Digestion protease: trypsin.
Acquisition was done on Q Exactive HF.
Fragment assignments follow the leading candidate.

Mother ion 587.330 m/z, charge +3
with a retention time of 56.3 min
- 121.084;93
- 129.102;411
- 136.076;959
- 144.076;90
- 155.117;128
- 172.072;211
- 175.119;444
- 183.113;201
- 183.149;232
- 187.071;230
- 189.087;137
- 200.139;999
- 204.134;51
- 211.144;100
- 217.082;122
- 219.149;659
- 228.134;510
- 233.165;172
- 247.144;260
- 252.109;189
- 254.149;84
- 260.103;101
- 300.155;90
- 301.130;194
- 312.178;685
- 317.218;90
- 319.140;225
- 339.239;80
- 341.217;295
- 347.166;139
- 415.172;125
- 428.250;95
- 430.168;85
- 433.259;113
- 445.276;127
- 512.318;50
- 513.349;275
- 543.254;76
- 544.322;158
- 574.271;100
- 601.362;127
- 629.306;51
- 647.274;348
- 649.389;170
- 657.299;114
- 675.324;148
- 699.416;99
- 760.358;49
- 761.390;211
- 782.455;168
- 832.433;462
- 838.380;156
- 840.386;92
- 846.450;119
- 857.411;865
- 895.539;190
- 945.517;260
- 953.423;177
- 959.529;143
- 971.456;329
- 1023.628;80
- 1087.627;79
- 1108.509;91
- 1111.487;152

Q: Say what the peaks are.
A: y4+ 513.349 | y6+ +AD 699.416 | y7+ +M[Oxidation] 846.450 | y8+ +I 959.529 | y9+ +K 1087.627 | y9++ 544.322 | y11++ +PI 649.389 | b2+ +EG 187.071 | b3+ +I 300.155 | y1-H2O+ 129.102 | y7-CH4SO+ 782.455 | y8-CH4SO+ 895.539 | y9-CH4SO+ 1023.628 | y9-CH4SO++ 512.318 | Imm-Y 136.076

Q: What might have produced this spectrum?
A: EGIYPIKIM[Oxidation]ADLRPK [firm, 99%]
Further peaks fit a co-eluting peptide: NGFISEGTDYTFDHR, 3+, precursor 586.93. Ions: b2+ 172.072 | y1+ 175.119 | y2+ 312.178 | b3+ 319.140 | y4+ 574.271 | y5+ 675.324 | y6+ 838.380 | y9+ 1111.487